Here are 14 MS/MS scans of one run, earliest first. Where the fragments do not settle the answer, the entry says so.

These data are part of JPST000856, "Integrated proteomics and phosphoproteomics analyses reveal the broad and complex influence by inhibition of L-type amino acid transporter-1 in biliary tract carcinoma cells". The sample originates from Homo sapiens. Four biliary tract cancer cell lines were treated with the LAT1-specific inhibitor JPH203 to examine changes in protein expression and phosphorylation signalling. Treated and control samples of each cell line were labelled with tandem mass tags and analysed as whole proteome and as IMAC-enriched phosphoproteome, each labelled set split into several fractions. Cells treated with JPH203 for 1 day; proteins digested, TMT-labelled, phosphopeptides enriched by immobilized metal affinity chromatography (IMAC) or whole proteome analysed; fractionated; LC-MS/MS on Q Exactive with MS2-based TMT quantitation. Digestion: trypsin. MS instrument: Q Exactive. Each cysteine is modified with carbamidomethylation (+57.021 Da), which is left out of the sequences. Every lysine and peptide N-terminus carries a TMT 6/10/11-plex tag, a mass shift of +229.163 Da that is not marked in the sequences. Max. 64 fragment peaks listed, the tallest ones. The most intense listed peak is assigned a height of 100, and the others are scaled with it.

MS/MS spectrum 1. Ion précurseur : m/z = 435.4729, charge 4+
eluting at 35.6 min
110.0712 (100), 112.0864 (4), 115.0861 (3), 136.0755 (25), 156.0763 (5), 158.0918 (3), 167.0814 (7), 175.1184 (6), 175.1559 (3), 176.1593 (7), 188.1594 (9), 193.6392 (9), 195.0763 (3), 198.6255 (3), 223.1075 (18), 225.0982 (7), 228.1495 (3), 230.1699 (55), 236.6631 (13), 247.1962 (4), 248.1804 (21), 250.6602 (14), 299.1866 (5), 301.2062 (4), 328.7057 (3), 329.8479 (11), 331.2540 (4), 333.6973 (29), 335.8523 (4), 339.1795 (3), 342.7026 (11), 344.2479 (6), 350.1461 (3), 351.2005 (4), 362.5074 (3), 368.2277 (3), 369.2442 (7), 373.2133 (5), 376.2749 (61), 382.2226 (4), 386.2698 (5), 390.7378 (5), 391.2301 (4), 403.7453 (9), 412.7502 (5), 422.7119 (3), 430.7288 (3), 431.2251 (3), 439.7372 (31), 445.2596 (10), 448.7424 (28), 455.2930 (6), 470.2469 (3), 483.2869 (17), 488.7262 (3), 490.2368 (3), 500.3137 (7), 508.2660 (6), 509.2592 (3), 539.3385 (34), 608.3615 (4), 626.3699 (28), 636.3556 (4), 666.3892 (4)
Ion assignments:
376.2749  y1 +K
539.3385  y2 +Y
626.3699  y3 +S
382.2226  y4++ +H
386.2698  b1 +R
193.6392  b1++
500.3137  b2 +N
250.6602  b2++
299.1866  b3++ +P
488.7262  b6++ +S[+79.9663]PD
608.3615  y3-H2O
373.2133  y4-H2O++
430.7288  y5-H2O++
483.2869  b2-NH3
666.3892  b4-H3PO4
333.6973  b4-H3PO4++
508.2660  b7-H3PO4++
225.0982  HS internal
350.1461  PDH internal
110.0712  immonium H
112.0864  immonium R-NH3
136.0755  immonium Y
230.1699  intact tag
ID: RNPS[+79.9663]PDHSYK - 0.95
Protein: U2 small nuclear ribonucleoprotein auxiliary factor 35 kDa subunit-related protein 2 (ZRSR2, Q15696) | Protein positions: 381-390

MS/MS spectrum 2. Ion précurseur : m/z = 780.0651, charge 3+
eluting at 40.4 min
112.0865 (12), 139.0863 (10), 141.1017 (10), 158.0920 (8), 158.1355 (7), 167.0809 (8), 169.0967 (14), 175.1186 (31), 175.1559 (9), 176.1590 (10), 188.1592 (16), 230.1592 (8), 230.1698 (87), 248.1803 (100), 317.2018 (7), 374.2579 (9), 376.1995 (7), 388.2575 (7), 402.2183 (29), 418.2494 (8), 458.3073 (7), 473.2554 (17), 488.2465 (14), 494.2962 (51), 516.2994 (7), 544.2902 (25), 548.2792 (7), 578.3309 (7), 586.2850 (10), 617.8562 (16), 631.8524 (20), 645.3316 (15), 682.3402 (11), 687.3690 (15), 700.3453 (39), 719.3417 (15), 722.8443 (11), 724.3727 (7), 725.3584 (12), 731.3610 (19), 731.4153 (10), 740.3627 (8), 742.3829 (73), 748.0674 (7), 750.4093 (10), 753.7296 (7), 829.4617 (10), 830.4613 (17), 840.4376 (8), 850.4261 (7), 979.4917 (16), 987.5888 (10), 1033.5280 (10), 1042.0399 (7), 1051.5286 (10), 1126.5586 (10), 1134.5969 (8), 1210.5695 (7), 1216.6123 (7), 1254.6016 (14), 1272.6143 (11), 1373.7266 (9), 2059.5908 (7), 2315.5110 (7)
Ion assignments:
175.1186  y1 +R
548.2792  y6
645.3316  y7 +P
742.3829  y8 +P
317.2018  b1 +S
418.2494  b2 +T
388.2575  b3++ +K
158.0920  y1-NH3
724.3727  y8-H2O
725.3584  y8-NH3
979.4917  y11-H3PO4
1254.6016  y14-H3PO4
112.0865  immonium R-NH3
230.1698  intact tag
ID: STKPNSSTPAS[+79.9663]PPGTASGR - 0.95
Protein: B-cell linker protein (BLNK, Q8WV28) | Protein positions: 209-227

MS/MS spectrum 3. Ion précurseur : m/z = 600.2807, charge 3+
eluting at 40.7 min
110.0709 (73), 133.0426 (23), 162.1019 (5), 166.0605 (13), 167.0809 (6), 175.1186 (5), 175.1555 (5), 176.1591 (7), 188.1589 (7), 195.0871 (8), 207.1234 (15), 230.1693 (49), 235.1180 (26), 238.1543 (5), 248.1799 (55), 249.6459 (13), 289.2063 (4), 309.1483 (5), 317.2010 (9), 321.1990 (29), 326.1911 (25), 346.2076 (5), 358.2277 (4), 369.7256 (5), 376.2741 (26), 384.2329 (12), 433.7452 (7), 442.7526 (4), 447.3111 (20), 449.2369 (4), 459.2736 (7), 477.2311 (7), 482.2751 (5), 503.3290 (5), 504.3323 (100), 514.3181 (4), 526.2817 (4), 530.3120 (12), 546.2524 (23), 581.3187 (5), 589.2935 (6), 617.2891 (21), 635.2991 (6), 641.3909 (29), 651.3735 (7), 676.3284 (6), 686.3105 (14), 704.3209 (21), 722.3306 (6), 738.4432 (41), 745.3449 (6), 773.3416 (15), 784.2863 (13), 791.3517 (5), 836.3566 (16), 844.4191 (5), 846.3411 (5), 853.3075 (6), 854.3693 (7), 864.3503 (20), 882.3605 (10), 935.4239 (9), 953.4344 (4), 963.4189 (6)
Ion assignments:
376.2741  y1 +K
447.3111  y2 +A
504.3323  y3 +G
641.3909  y4 +H
321.1990  y4++
738.4432  y5 +P
369.7256  y5++
317.2010  b1 +S
477.2311  b2 +C
546.2524  b3-H3PO4
617.2891  b4-H3PO4
704.3209  b5-H3PO4
784.2863  b5-H2O
864.3503  b6-H3PO4
963.4189  b7-H3PO4
289.2063  a1
449.2369  a2
195.0871  HG internal
207.1234  PH-CO internal
235.1180  PH internal
110.0709  immonium H
133.0426  immonium C(cam)
230.1693  intact tag
ID: SCS[+79.9663]ASCVPHGAK - 0.75; alternatively SCSAS[+79.9663]CVPHGAK - 0.10
Protein: Tyrosine-protein kinase ABL1 (ABL1, P00519) | Protein positions: 716-727

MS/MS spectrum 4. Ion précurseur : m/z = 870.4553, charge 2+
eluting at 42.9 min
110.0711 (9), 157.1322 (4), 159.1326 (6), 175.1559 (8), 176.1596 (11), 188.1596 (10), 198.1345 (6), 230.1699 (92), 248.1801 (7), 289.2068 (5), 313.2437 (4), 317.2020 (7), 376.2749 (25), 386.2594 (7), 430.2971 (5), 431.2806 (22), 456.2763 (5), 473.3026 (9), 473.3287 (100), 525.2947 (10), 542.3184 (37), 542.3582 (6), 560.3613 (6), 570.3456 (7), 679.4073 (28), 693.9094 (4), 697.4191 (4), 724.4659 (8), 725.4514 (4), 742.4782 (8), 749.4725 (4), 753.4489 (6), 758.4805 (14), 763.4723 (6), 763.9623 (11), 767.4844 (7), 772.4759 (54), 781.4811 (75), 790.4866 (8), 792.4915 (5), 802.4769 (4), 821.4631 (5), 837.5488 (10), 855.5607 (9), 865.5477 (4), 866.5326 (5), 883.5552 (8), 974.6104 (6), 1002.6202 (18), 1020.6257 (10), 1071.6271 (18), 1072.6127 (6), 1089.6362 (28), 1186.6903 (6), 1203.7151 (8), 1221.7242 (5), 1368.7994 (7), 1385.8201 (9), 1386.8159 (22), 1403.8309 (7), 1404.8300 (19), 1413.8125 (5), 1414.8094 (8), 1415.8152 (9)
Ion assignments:
376.2749  y1 +K
473.3287  y2 +P
317.2020  b1 +S
473.3026  b2 +R
542.3582  y3-H3PO4
679.4073  y4-H3PO4
792.4915  y5-H3PO4
456.2763  b2-NH3
542.3184  b3-H3PO4
865.5477  b6-H3PO4
1002.6202  b7-H3PO4
289.2068  a1
821.4631  precursor-H3PO4++
110.0711  immonium H
230.1699  intact tag
ID: SRS[+79.9663]PIIHS[+79.9663]PK - 0.99
Protein: Pre-mRNA cleavage complex 2 protein Pcf11 (PCF11, O94913) | Protein positions: 487-496

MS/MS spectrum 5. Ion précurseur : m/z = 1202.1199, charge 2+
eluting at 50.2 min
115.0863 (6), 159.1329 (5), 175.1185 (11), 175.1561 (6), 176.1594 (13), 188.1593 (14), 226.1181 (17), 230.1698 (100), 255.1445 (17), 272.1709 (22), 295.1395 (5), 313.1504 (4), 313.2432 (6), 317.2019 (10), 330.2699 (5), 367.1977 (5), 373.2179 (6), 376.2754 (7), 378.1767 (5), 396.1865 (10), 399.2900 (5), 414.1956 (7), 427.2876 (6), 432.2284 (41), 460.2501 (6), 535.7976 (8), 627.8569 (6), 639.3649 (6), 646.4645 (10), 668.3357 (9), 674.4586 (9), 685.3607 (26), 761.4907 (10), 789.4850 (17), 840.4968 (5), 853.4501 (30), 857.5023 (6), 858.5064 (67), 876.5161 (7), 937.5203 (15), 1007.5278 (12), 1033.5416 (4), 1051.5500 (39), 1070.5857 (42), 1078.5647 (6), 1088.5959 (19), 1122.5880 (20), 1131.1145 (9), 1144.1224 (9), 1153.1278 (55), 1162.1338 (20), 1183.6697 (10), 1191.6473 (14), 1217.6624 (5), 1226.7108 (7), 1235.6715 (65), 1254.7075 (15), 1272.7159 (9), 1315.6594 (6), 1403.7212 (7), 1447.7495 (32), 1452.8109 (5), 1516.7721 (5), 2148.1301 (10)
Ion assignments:
175.1185  y1 +R
272.1709  y2 +P
373.2179  y3 +T
460.2501  y4 +S
685.3607  y6 +PQ
853.4501  y8 +PA
1051.5500  y10 +PT
1122.5880  y11 +A
1235.6715  y12 +L
1447.7495  y14 +PD
317.2019  b1 +S
432.2284  b2 +D
789.4850  b3 +K
255.1445  y2-NH3
668.3357  y6-NH3
1033.5416  y10-H2O
1217.6624  y12-H2O
1516.7721  y15-H3PO4
937.5203  y16-H3PO4++
858.5064  b4-H3PO4
1070.5857  b6-H3PO4
1183.6697  b7-H3PO4
1254.7075  b8-H3PO4
1452.8109  b10-H3PO4
761.4907  a3
1153.1278  precursor-H3PO4++
226.1181  PQ internal
295.1395  PQS-H2O internal
313.1504  PQS internal
367.1977  APTP internal
414.1956  PQST internal
230.1698  intact tag
ID: SDKS[+79.9663]PDLAPTPAPQSTPR - 0.99
Protein: Eukaryotic translation initiation factor 2A (EIF2A, Q9BY44) | Protein positions: 503-520

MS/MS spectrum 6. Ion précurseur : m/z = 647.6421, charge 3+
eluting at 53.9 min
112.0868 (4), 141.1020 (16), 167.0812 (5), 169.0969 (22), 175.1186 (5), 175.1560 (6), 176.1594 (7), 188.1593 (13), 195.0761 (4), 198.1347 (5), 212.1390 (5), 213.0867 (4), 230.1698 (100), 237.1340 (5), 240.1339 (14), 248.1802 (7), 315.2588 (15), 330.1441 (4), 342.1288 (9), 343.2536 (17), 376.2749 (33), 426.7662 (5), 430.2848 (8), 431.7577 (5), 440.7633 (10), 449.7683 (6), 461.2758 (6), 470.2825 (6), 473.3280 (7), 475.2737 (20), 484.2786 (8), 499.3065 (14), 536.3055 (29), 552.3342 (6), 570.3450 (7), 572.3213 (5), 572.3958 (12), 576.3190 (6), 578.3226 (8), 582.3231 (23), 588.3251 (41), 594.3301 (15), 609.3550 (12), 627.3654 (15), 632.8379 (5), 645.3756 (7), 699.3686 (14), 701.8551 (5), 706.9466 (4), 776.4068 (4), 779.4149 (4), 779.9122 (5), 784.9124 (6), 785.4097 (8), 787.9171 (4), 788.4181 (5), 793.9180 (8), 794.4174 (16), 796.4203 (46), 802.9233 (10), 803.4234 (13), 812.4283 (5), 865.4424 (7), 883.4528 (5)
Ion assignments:
376.2749  y1 +K
536.3055  y2 +C
699.3686  y3 +Y
796.4203  y4 +P
343.2536  b1 +L
430.2848  b2 +S
865.4424  y5-H3PO4
499.3065  b3-H3PO4
570.3450  b4-H3PO4
627.3654  b5-H3PO4
440.7633  b7-H3PO4++
315.2588  a1
112.0868  immonium R-NH3
230.1698  intact tag
ID: LSS[+79.9663]AGPRS[+79.9663]PYCK - 0.95
Protein: ATPase family AAA domain-containing protein 2 (ATAD2, Q6PL18) | Protein positions: 335-346

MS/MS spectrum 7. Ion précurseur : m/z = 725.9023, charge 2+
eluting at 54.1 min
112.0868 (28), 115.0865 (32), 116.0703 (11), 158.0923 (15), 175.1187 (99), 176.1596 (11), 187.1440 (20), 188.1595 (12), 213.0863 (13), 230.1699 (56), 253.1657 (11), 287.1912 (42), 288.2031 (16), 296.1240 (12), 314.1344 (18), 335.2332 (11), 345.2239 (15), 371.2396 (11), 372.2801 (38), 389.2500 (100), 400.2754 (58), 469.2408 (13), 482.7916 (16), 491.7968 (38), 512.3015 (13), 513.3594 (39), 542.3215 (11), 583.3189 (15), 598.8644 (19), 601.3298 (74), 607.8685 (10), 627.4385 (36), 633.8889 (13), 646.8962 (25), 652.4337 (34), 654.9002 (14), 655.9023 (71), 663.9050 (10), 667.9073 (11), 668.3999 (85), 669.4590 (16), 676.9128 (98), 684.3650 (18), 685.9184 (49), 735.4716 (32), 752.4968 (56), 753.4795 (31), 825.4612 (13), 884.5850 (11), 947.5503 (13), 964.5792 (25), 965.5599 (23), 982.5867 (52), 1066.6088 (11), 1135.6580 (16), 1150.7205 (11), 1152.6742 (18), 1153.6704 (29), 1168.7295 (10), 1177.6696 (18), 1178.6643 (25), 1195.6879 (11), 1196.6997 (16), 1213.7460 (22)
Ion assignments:
175.1187  y1 +R
288.2031  y2 +I
389.2500  y3 +T
601.3298  y5 +PD
287.1912  b1 +G
400.2754  b2 +I
513.3594  b3 +L
669.4590  b4 +R
158.0923  y1-NH3
371.2396  y3-H2O
583.3189  y5-H2O
684.3650  y6-H3PO4
652.4337  b4-NH3
752.4968  b5-H3PO4
964.5792  b7-H3PO4
482.7916  b7-H3PO4++
372.2801  a2
676.9128  precursor-H3PO4++
213.0863  PD internal
296.1240  PDT-H2O internal
314.1344  PDT internal
112.0868  immonium R-NH3
230.1699  intact tag
ID: GILRT[+79.9663]PDTIR - 0.80; alternatively GILRTPDT[+79.9663]IR - 0.20
Protein: Clathrin heavy chain 1 (CLTC, Q00610) | Protein positions: 390-399

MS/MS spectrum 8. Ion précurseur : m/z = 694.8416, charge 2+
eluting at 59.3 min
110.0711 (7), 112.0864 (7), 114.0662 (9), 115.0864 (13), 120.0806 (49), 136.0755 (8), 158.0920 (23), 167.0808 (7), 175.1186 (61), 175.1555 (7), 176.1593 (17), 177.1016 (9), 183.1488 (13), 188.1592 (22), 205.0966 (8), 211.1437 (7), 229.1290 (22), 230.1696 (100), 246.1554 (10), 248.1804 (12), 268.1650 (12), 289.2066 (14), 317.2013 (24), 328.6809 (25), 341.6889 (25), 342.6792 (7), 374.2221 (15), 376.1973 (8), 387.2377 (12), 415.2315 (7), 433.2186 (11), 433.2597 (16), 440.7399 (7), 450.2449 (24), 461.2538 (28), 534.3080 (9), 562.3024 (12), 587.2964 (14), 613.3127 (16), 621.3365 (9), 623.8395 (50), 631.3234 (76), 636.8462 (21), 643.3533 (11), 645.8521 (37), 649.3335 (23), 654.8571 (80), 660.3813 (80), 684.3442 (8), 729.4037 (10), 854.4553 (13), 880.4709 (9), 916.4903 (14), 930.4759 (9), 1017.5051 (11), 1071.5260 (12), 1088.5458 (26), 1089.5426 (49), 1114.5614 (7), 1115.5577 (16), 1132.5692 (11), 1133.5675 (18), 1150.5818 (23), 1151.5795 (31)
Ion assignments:
175.1186  y1 +R
246.1554  y2 +A
450.2449  y4 +GF
660.3813  y6 +PL
317.2013  b1 +S
374.2221  b2 +G
461.2538  b3 +S
562.3024  b4 +T
158.0920  y1-NH3
229.1290  y2-NH3
376.1973  y3-NH3
433.2186  y4-NH3
643.3533  y6-NH3
729.4037  y7-H3PO4
631.3234  b5-H3PO4
289.2066  a1
433.2597  a3
534.3080  a4
645.8521  precursor-H3PO4++
268.1650  PLG internal
415.2315  PLGF internal
112.0864  immonium R-NH3
120.0806  immonium F
230.1696  intact tag
ID: SGSTS[+79.9663]PLGFAR - 0.99
Protein: Serine/threonine-protein kinase ULK1 (ULK1, O75385) | Protein positions: 465-475

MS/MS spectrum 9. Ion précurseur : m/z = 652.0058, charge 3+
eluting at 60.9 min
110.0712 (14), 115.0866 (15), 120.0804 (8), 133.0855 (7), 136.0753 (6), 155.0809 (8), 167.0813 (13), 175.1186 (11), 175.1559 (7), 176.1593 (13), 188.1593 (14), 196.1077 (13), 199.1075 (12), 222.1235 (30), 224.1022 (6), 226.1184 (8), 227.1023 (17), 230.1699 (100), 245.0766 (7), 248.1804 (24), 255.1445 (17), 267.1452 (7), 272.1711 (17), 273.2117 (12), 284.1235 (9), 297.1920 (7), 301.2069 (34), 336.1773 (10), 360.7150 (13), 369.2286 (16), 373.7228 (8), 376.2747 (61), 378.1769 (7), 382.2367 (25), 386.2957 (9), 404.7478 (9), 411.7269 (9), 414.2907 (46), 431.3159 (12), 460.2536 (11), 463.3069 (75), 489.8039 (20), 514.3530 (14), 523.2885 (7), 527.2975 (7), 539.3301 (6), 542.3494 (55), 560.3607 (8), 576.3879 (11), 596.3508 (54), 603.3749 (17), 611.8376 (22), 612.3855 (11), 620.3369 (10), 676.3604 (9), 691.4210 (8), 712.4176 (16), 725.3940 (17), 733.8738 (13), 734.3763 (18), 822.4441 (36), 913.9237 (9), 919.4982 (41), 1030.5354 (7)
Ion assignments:
175.1186  y1 +R
272.1711  y2 +P
539.3301  y5 +PGL
596.3508  y6 +G
725.3940  y7 +E
822.4441  y8 +P
411.7269  y8++
919.4982  y9 +P
460.2536  y9++
301.2069  b1 +A
414.2907  b2 +L
542.3494  b3 +Q
255.1445  y2-NH3
1030.5354  y10-NH3
712.4176  b5-H3PO4
273.2117  a1
386.2957  a2
514.3530  a3
284.1235  PEG internal
230.1699  intact tag
ID: ALQTS[+79.9663]PQPPEGPGLPR - 0.75; alternatively ALQT[+79.9663]SPQPPEGPGLPR - 0.25
Protein: Inositol hexakisphosphate and diphosphoinositol-pentakisphosphate kinase 1 (PPIP5K1, Q6PFW1) | Protein positions: 960-975

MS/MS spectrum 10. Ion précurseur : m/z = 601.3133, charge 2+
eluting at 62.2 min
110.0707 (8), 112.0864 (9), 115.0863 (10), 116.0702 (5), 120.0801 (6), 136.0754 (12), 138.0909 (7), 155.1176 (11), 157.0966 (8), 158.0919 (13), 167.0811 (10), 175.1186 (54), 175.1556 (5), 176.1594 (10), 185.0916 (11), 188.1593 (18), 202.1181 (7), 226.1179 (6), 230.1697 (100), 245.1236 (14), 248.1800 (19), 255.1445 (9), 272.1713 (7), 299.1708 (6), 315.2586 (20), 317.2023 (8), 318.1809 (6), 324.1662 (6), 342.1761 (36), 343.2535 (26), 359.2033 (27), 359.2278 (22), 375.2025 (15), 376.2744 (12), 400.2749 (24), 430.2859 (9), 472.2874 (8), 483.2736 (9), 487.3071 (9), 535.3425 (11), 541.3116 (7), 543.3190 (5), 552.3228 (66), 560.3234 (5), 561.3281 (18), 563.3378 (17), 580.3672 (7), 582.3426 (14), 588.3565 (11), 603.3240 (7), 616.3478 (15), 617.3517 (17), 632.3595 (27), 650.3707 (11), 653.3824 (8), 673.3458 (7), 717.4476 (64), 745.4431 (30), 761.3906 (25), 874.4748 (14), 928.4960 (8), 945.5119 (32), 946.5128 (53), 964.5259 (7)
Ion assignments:
175.1186  y1 +R
359.2033  y3 +PS
472.2874  y4 +I
343.2535  b1 +L
400.2749  b2 +G
563.3378  b3 +Y
158.0919  y1-NH3
245.1236  y2-NH3
342.1761  y3-NH3
541.3116  y5-H3PO4
761.3906  y7-H3PO4
632.3595  b4-H3PO4
745.4431  b5-H3PO4
315.2586  a1
535.3425  a3
552.3228  precursor-H3PO4++
112.0864  immonium R-NH3
136.0754  immonium Y
230.1697  intact tag
ID: LGYS[+79.9663]IPSR - 0.99
Protein: Claudin-9 (CLDN9, O95484) | Protein positions: 198-205

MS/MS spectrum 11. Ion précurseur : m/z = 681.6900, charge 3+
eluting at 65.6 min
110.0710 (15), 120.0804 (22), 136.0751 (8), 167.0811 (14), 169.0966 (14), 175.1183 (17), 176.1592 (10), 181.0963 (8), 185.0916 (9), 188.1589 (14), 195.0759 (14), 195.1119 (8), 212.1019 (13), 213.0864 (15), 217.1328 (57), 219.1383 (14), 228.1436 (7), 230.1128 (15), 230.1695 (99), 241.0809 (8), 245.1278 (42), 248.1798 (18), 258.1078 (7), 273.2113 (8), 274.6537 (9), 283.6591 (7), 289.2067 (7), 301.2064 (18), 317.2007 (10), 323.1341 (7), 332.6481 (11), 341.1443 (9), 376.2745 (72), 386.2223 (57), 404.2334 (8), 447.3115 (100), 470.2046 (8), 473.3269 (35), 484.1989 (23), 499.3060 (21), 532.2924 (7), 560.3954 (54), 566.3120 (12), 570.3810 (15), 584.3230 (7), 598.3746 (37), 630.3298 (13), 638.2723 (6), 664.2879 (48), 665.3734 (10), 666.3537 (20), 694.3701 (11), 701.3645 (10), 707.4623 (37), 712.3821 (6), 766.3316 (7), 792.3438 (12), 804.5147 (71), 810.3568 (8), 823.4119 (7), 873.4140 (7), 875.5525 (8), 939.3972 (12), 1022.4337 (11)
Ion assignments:
376.2745  y1 +K
447.3115  y2 +A
560.3954  y3 +I
707.4623  y4 +F
804.5147  y5 +P
875.5525  y6 +A
317.2007  b1 +S
484.1989  b2 +S[+79.9663]
810.3568  b5 +PTQ
939.3972  b6 +E
386.2223  b2-H3PO4
584.3230  b4-H3PO4
664.2879  b4-H2O
712.3821  b5-H3PO4
792.3438  b5-H2O
1022.4337  b7-H2O
289.2067  a1
169.0966  AP internal
212.1019  TQ-H2O internal
217.1328  PF-CO internal
230.1128  TQ internal
245.1278  PF internal
258.1078  QE internal
120.0804  immonium F
230.1695  intact tag
ID: SS[+79.9663]PTQETQAPFIAK - 0.98
Protein: Isoform 5 of Zinc finger protein 185 (ZNF185, O15231-5) | Protein positions: 42-55

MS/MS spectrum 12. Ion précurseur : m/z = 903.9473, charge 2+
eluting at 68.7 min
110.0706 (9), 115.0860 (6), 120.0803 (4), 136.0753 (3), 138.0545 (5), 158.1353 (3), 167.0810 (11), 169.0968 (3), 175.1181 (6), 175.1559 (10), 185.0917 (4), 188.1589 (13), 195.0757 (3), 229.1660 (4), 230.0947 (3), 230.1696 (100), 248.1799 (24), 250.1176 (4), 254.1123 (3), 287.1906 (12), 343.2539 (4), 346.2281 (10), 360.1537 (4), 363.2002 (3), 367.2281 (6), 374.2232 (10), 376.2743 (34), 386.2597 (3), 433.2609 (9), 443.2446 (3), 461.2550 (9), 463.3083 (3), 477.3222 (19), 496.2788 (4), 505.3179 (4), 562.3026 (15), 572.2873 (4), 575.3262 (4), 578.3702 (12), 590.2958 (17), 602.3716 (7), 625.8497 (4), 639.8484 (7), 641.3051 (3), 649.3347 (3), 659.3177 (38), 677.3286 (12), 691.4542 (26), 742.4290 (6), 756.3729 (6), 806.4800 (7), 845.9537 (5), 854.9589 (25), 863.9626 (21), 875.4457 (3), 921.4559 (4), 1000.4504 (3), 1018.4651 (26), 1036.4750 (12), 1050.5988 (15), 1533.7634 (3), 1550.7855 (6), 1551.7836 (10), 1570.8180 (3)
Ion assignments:
376.2743  y1 +K
477.3222  y2 +T
578.3702  y3 +T
691.4542  y4 +L
806.4800  y5 +D
1050.5988  y7 +PF
287.1906  b1 +G
374.2232  b2 +S
461.2550  b3 +S
590.2958  b4 +E
443.2446  b3-H2O
572.2873  b4-H2O
659.3177  b5-H3PO4
756.3729  b6-H3PO4
1018.4651  b8-H3PO4
346.2281  a2
433.2609  a3
562.3026  a4
854.9589  precursor-H3PO4++
360.1537  PFD internal
120.0803  immonium F
230.1696  intact tag
ID: GSSES[+79.9663]PFDLTTK - 0.99
Protein: Histone-lysine N-methyltransferase MECOM (MECOM, Q03112) | Protein positions: 736-747

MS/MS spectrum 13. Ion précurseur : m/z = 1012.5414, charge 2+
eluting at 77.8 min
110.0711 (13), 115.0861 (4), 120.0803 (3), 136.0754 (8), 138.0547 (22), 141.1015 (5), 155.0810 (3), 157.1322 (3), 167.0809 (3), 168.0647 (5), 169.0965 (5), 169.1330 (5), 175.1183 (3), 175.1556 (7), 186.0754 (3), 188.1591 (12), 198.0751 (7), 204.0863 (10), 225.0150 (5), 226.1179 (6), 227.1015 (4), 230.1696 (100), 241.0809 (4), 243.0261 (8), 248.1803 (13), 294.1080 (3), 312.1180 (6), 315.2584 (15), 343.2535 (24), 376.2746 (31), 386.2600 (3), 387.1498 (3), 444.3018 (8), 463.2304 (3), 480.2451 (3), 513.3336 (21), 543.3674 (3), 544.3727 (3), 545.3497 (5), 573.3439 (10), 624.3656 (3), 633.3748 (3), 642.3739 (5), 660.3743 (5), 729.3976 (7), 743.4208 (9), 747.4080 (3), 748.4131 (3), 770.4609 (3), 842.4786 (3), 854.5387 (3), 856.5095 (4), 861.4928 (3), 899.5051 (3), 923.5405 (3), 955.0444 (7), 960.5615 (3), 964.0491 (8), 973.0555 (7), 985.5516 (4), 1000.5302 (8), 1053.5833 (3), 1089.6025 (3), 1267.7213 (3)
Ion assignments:
376.2746  y1 +K
513.3336  y2 +H
642.3739  y3 +E
743.4208  y4 +T
856.5095  y5 +I
985.5516  y6 +E
343.2535  b1 +I
444.3018  b2 +T
573.3439  b3 +E
660.3743  b4 +S
624.3656  y3-H2O
729.3976  b5-H3PO4
842.4786  b6-H3PO4
315.2584  a1
545.3497  a3
110.0711  immonium H
230.1696  intact tag
ID: ITESS[+79.9663]LVEITEHK - 0.95
Protein: Protein SCAF11 (SCAF11, Q99590) | Protein positions: 584-596

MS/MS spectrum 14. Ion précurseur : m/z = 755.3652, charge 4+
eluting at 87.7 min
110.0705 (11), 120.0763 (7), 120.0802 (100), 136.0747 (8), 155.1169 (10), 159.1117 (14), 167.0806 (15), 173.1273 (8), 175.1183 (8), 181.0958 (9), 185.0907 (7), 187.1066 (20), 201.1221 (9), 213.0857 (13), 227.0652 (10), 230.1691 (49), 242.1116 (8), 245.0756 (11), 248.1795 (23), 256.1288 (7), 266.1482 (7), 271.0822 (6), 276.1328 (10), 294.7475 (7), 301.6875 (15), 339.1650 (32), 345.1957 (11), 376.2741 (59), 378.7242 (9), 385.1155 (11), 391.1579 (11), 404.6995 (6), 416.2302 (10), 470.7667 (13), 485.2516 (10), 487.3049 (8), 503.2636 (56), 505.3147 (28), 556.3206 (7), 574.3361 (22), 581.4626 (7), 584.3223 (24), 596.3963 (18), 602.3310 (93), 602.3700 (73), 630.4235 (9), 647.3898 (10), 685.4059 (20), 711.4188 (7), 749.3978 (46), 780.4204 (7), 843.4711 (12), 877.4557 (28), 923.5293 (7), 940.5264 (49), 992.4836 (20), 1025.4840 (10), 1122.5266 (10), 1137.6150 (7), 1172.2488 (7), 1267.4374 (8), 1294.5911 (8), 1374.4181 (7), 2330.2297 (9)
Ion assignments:
376.2741  y1 +K
505.3147  y2 +E
602.3700  y3 +P
301.6875  y3++
345.1957  b1 +D
416.2302  b2 +A
503.2636  b3 +S
602.3310  b4 +V
749.3978  b5 +F
877.4557  b6 +Q
992.4836  b7 +D
487.3049  y2-H2O
685.4059  y4-H3PO4
378.7242  y5-H3PO4++
843.4711  y6-H3PO4
940.5264  y7-H3PO4
470.7667  y7-H3PO4++
485.2516  b3-H2O
584.3223  b4-H2O
574.3361  a4
159.1117  SV-CO internal
167.0806  PS-H2O internal
185.0907  PS internal
187.1066  SV internal
227.0652  DE-H2O internal
245.0756  DE internal
256.1288  PSA internal
276.1328  FQ internal
391.1579  FQD internal
120.0802  immonium F
230.1691  intact tag
ID: DASVFQDESNMSVLDIPSAT[+79.9663]PEK - 0.98
Protein: Transcription initiation factor TFIID subunit 1 (TAF1, P21675) | Protein positions: 1682-1704